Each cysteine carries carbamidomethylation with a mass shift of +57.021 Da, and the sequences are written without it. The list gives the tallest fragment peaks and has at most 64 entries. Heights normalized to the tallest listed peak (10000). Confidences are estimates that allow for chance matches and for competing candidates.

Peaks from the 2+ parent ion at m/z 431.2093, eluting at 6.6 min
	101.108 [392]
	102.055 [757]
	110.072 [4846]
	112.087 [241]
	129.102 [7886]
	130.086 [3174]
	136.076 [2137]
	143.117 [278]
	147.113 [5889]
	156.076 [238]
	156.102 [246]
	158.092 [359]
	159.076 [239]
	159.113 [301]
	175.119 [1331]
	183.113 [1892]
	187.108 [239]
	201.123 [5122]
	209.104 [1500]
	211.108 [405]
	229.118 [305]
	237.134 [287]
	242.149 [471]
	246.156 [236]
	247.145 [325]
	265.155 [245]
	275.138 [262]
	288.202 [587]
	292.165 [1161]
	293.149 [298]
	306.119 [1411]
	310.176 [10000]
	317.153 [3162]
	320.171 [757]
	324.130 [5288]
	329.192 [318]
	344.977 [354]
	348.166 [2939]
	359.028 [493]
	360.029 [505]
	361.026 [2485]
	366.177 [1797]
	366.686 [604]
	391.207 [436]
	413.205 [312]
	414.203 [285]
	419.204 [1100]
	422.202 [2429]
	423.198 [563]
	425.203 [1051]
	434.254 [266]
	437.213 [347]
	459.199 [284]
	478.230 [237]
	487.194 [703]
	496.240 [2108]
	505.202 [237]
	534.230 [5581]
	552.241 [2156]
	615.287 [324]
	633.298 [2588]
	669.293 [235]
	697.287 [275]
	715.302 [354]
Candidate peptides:
1. EVHADYK (99%)
Chemical formula: C38H56N10O13; Monoisotopic mass: 860.4028 Da; Precursor mass error: +1.4 ppm; Intensity explained: 83%; Taxon: Marchantia polymorpha; Neutral mass: 860.404 Da; Order taken from the database: none
Fragment matches: 101.108 (imm. K); 102.055 (a(1)); 110.072 (imm. H); 129.102 (y(1)-H2O); 130.086 (y(1)-NH3); 136.076 (imm. Y); 147.113 (y(1)); 201.123 (a(2)); 209.104 (HA internal); 211.108 (b(2)-H2O); 229.118 (b(2)); 237.134 (VH internal); 292.165 (y(2)-H2O); 293.149 (y(2)-NH3); 310.176 (y(2)); 317.153 (y(5)(2+)); 324.130 (HAD internal); 348.166 (b(3)-H2O); 366.177 (b(3)); 366.686 (y(6)(2+)); 419.204 (b(4)-H2O); 422.202 (parent-H2O(2+)); 423.198 (VHAD internal); 425.203 (y(3)); 437.213 (b(4)); 478.230 (y(4)-H2O); 487.194 (HADY internal); 496.240 (y(4)); 534.230 (b(5)-H2O); 552.241 (b(5)); 615.287 (y(5)-H2O); 633.298 (y(5)); 697.287 (b(6)-H2O); 715.302 (b(6))

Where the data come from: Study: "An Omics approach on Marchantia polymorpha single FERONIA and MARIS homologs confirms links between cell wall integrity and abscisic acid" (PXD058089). The sample under study is from Marchantia polymorpha. The sample: run type: fraction series; material: thallus with rhizoids; pooled conditions: Tak-1, Tak-2, Mpfer-1, Mpmri-1; extract: strong cation exchange fractionation; fraction: SCX fraction 7. Digest: trypsin. Acquisition: HCD on Q Exactive Plus.